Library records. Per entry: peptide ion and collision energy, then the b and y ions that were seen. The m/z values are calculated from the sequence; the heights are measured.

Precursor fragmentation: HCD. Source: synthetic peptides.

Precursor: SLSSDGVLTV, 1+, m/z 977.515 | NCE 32
1) peak_mz = 201.123, i = 901, ann = b2
2) peak_mz = 219.134, i = 425, ann = y2
3) peak_mz = 288.155, i = 448, ann = b3
4) peak_mz = 332.218, i = 184, ann = y3
5) peak_mz = 375.187, i = 72, ann = b4
6) peak_mz = 490.214, i = 364, ann = b5
7) peak_mz = 547.236, i = 743, ann = b6
8) peak_mz = 646.304, i = 1000, ann = b7
9) peak_mz = 759.388, i = 255, ann = b8
10) peak_mz = 860.436, i = 105, ann = b9

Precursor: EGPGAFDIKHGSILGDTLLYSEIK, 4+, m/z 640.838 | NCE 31
1) peak_mz = 147.113, i = 126, ann = y1
2) peak_mz = 260.197, i = 182, ann = y2
3) peak_mz = 320.171, i = 62, ann = y5++
4) peak_mz = 376.713, i = 40, ann = y6++
5) peak_mz = 389.239, i = 51, ann = y3
6) peak_mz = 412.183, i = 32, ann = b5
7) peak_mz = 476.271, i = 359, ann = y4
8) peak_mz = 532.267, i = 20, ann = b16+++
9) peak_mz = 565.949, i = 40, ann = b17+++
10) peak_mz = 626.345, i = 22, ann = y11++
11) peak_mz = 639.335, i = 1000, ann = y5
12) peak_mz = 655.330, i = 24, ann = b13++
13) peak_mz = 740.383, i = 56, ann = b15++
14) peak_mz = 740.735, i = 53, ann = y20+++
15) peak_mz = 752.419, i = 832, ann = y6
16) peak_mz = 787.362, i = 51, ann = b8
17) peak_mz = 797.897, i = 110, ann = b16++
18) peak_mz = 848.420, i = 346, ann = b17++
19) peak_mz = 865.503, i = 146, ann = y7
20) peak_mz = 904.963, i = 187, ann = b18++
21) peak_mz = 961.505, i = 43, ann = b19++
22) peak_mz = 1138.599, i = 55, ann = y10

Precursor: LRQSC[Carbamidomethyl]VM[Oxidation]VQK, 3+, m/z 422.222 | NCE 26
1) peak_mz = 147.113, i = 305, ann = y1
2) peak_mz = 199.629, i = 25, ann = b3++
3) peak_mz = 243.145, i = 92, ann = b4++
4) peak_mz = 261.141, i = 44, ann = y4++
5) peak_mz = 270.192, i = 136, ann = b2
6) peak_mz = 275.171, i = 168, ann = y2
7) peak_mz = 310.675, i = 77, ann = y5++
8) peak_mz = 323.160, i = 201, ann = b5++
9) peak_mz = 372.695, i = 97, ann = b6++
10) peak_mz = 374.240, i = 344, ann = y3
11) peak_mz = 390.691, i = 36, ann = y6++
12) peak_mz = 398.251, i = 194, ann = b3
13) peak_mz = 446.212, i = 192, ann = b7++
14) peak_mz = 485.283, i = 345, ann = b4
15) peak_mz = 495.747, i = 36, ann = b8++
16) peak_mz = 521.275, i = 1000, ann = y4
17) peak_mz = 559.776, i = 21, ann = b9++
18) peak_mz = 576.287, i = 216, ann = y9++
19) peak_mz = 620.344, i = 539, ann = y5
20) peak_mz = 645.314, i = 685, ann = b5
21) peak_mz = 744.382, i = 237, ann = b6
22) peak_mz = 780.374, i = 76, ann = y6
23) peak_mz = 891.418, i = 133, ann = b7
24) peak_mz = 990.486, i = 36, ann = b8

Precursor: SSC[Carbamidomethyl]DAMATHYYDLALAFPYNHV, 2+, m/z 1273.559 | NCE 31
1) peak_mz = 175.071, i = 8, ann = b2
2) peak_mz = 255.145, i = 464, ann = y2
3) peak_mz = 335.102, i = 6, ann = b3
4) peak_mz = 369.188, i = 255, ann = y3
5) peak_mz = 450.129, i = 60, ann = b4
6) peak_mz = 521.166, i = 111, ann = b5
7) peak_mz = 532.251, i = 58, ann = y4
8) peak_mz = 629.304, i = 1000, ann = y5
9) peak_mz = 652.207, i = 45, ann = b6
10) peak_mz = 701.756, i = 13, ann = b12++
11) peak_mz = 723.244, i = 38, ann = b7
12) peak_mz = 776.373, i = 267, ann = y6
13) peak_mz = 793.816, i = 27, ann = b14++
14) peak_mz = 824.291, i = 35, ann = b8
15) peak_mz = 847.410, i = 130, ann = y7
16) peak_mz = 850.358, i = 9, ann = b15++
17) peak_mz = 861.917, i = 10, ann = y14++
18) peak_mz = 885.877, i = 11, ann = b16++
19) peak_mz = 912.441, i = 6, ann = y15++
20) peak_mz = 947.960, i = 5, ann = y16++
21) peak_mz = 960.494, i = 74, ann = y8
22) peak_mz = 1013.480, i = 7, ann = y17++
23) peak_mz = 1031.531, i = 60, ann = y9
24) peak_mz = 1048.999, i = 10, ann = y18++
25) peak_mz = 1124.414, i = 106, ann = b10
26) peak_mz = 1144.615, i = 47, ann = y10
27) peak_mz = 1287.477, i = 43, ann = b11
28) peak_mz = 1402.504, i = 86, ann = b12
29) peak_mz = 1422.705, i = 42, ann = y12
30) peak_mz = 1515.588, i = 53, ann = b13
31) peak_mz = 1585.769, i = 37, ann = y13
32) peak_mz = 1699.709, i = 51, ann = b15
33) peak_mz = 1722.828, i = 27, ann = y14
34) peak_mz = 1770.746, i = 60, ann = b16
35) peak_mz = 1823.875, i = 18, ann = y15
36) peak_mz = 1894.912, i = 5, ann = y16
37) peak_mz = 1917.815, i = 46, ann = b17

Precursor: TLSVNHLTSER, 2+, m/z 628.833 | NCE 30
1) peak_mz = 175.119, i = 148, ann = y1
2) peak_mz = 215.139, i = 338, ann = b2
3) peak_mz = 302.171, i = 203, ann = b3
4) peak_mz = 303.166, i = 8, ann = y5++
5) peak_mz = 304.162, i = 28, ann = y2
6) peak_mz = 371.696, i = 118, ann = y6++
7) peak_mz = 391.194, i = 84, ann = y3
8) peak_mz = 401.239, i = 10, ann = b4
9) peak_mz = 428.717, i = 188, ann = y7++
10) peak_mz = 478.251, i = 151, ann = y8++
11) peak_mz = 492.241, i = 336, ann = y4
12) peak_mz = 515.282, i = 21, ann = b5
13) peak_mz = 521.767, i = 1000, ann = y9++
14) peak_mz = 578.309, i = 206, ann = y10++
15) peak_mz = 605.325, i = 383, ann = y5
16) peak_mz = 652.341, i = 102, ann = b6
17) peak_mz = 742.384, i = 382, ann = y6
18) peak_mz = 765.425, i = 63, ann = b7
19) peak_mz = 856.427, i = 678, ann = y7
20) peak_mz = 866.473, i = 32, ann = b8
21) peak_mz = 955.496, i = 201, ann = y8
22) peak_mz = 1042.528, i = 818, ann = y9
23) peak_mz = 1082.548, i = 23, ann = b10
24) peak_mz = 1155.612, i = 7, ann = y10

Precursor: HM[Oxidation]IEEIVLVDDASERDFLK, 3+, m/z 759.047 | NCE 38
1) peak_mz = 147.113, i = 505, ann = y1
2) peak_mz = 260.197, i = 198, ann = y2
3) peak_mz = 285.102, i = 544, ann = b2
4) peak_mz = 398.186, i = 169, ann = b3
5) peak_mz = 407.265, i = 117, ann = y3
6) peak_mz = 434.715, i = 33, ann = b7++
7) peak_mz = 483.256, i = 130, ann = y8++
8) peak_mz = 522.292, i = 29, ann = y4
9) peak_mz = 527.228, i = 182, ann = b4
10) peak_mz = 540.770, i = 35, ann = y9++
11) peak_mz = 656.271, i = 806, ann = b5
12) peak_mz = 678.393, i = 176, ann = y5
13) peak_mz = 691.337, i = 45, ann = b12++
14) peak_mz = 769.355, i = 1000, ann = b6
15) peak_mz = 807.436, i = 97, ann = y6
16) peak_mz = 868.423, i = 745, ann = b7
17) peak_mz = 877.425, i = 33, ann = b15++
18) peak_mz = 894.468, i = 332, ann = y7
19) peak_mz = 965.505, i = 540, ann = y8
20) peak_mz = 981.507, i = 173, ann = b8
21) peak_mz = 1080.532, i = 393, ann = y9
22) peak_mz = 1195.559, i = 736, ann = y10
23) peak_mz = 1294.627, i = 399, ann = y11
24) peak_mz = 1407.711, i = 284, ann = y12
25) peak_mz = 1506.780, i = 50, ann = y13

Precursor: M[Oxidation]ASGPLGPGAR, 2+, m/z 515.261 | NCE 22
1) peak_mz = 175.119, i = 46, ann = y1
2) peak_mz = 219.080, i = 889, ann = b2
3) peak_mz = 246.156, i = 9, ann = y2
4) peak_mz = 303.178, i = 23, ann = y3
5) peak_mz = 306.112, i = 218, ann = b3
6) peak_mz = 334.198, i = 76, ann = y7++
7) peak_mz = 362.709, i = 38, ann = y8++
8) peak_mz = 363.133, i = 145, ann = b4
9) peak_mz = 400.230, i = 257, ann = y4
10) peak_mz = 406.225, i = 102, ann = y9++
11) peak_mz = 457.252, i = 522, ann = y5
12) peak_mz = 460.186, i = 8, ann = b5
13) peak_mz = 570.336, i = 27, ann = y6
14) peak_mz = 573.270, i = 182, ann = b6
15) peak_mz = 630.292, i = 90, ann = b7
16) peak_mz = 667.389, i = 423, ann = y7
17) peak_mz = 724.410, i = 709, ann = y8
18) peak_mz = 811.442, i = 1000, ann = y9
19) peak_mz = 855.403, i = 37, ann = b10
20) peak_mz = 882.479, i = 94, ann = y10

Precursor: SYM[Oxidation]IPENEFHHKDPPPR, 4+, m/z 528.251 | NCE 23
1) peak_mz = 175.119, i = 6, ann = y1
2) peak_mz = 233.642, i = 72, ann = y4++
3) peak_mz = 251.103, i = 256, ann = b2
4) peak_mz = 272.172, i = 8, ann = y2
5) peak_mz = 355.203, i = 21, ann = y6++
6) peak_mz = 369.224, i = 10, ann = y3
7) peak_mz = 377.533, i = 11, ann = y9+++
8) peak_mz = 398.138, i = 160, ann = b3
9) peak_mz = 423.733, i = 27, ann = y7++
10) peak_mz = 458.562, i = 56, ann = y11+++
11) peak_mz = 466.277, i = 702, ann = y4
12) peak_mz = 492.262, i = 12, ann = y8++
13) peak_mz = 510.566, i = 8, ann = b12+++
14) peak_mz = 511.222, i = 95, ann = b4
15) peak_mz = 533.927, i = 812, ann = y13+++
16) peak_mz = 548.909, i = 223, ann = b13+++
17) peak_mz = 565.796, i = 48, ann = y9++
18) peak_mz = 571.622, i = 460, ann = y14+++
19) peak_mz = 581.304, i = 21, ann = y5
20) peak_mz = 608.275, i = 12, ann = b5
21) peak_mz = 620.633, i = 1000, ann = y15+++
22) peak_mz = 630.318, i = 28, ann = y10++
23) peak_mz = 674.988, i = 27, ann = y16+++
24) peak_mz = 687.339, i = 69, ann = y11++
25) peak_mz = 751.860, i = 23, ann = y12++
26) peak_mz = 800.387, i = 465, ann = y13++
27) peak_mz = 822.859, i = 25, ann = b13++

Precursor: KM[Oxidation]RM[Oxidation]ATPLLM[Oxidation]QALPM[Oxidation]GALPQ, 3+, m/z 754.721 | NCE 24
1) peak_mz = 147.076, i = 87, ann = y1
2) peak_mz = 244.129, i = 1000, ann = y2
3) peak_mz = 357.213, i = 49, ann = y3
4) peak_mz = 376.183, i = 4, ann = b6++
5) peak_mz = 537.794, i = 5, ann = b9++
6) peak_mz = 611.311, i = 6, ann = b10++
7) peak_mz = 675.341, i = 5, ann = b11++
8) peak_mz = 710.859, i = 14, ann = b12++
9) peak_mz = 729.360, i = 23, ann = y7
10) peak_mz = 751.359, i = 5, ann = b6
11) peak_mz = 767.401, i = 100, ann = b13++
12) peak_mz = 842.444, i = 6, ann = y8
13) peak_mz = 889.445, i = 35, ann = b15++
14) peak_mz = 917.956, i = 17, ann = b16++
15) peak_mz = 953.474, i = 130, ann = b17++
16) peak_mz = 1010.017, i = 706, ann = b18++
17) peak_mz = 1058.543, i = 9, ann = b19++
18) peak_mz = 1533.795, i = 20, ann = b13